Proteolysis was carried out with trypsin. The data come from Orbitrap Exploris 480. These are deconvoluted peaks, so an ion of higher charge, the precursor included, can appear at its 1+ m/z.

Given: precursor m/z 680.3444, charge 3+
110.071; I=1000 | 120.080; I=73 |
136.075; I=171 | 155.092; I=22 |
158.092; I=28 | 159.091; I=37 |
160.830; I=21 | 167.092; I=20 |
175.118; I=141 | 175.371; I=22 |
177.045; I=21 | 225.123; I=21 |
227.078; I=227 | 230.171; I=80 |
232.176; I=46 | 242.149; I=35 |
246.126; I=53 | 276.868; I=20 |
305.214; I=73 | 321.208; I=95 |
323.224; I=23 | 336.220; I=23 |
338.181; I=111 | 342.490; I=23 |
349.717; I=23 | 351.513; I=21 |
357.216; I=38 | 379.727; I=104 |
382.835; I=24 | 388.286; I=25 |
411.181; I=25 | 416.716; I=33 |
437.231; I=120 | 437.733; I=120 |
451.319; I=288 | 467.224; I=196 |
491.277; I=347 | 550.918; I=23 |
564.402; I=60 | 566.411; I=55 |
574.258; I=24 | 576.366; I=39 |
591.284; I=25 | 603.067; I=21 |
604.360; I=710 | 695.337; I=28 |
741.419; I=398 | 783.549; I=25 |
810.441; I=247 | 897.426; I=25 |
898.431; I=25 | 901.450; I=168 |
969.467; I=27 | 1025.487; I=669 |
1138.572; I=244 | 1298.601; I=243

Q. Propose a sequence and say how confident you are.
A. (tmtpro)-GELHC(cam)IGATTLDEYR, 99%

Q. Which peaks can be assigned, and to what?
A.
110.071 → imm H
136.075 → imm Y
158.092 → y1-NH3+
175.118 → y1+
242.149 → IGA internal
305.214 → whole tag
338.181 → y2+
411.181 → LHC(cam) internal
467.224 → y3+
491.277 → b2+
576.366 → a3+
604.360 → b3+
695.337 → y5+
741.419 → b4+
897.426 → y7+
898.431 → y7+ 13C
901.450 → b5+
1025.487 → y9+
1138.572 → y10+
1298.601 → y11+

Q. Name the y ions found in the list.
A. y1, y2, y3, y5, y7, y9, y10 and y11.

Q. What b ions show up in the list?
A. b2, b3, b4 and b5.

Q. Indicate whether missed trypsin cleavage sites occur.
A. Missed cleavages: none.

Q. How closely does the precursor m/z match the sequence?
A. The m/z should be 680.3444 in theory, so the error is 0.0 ppm.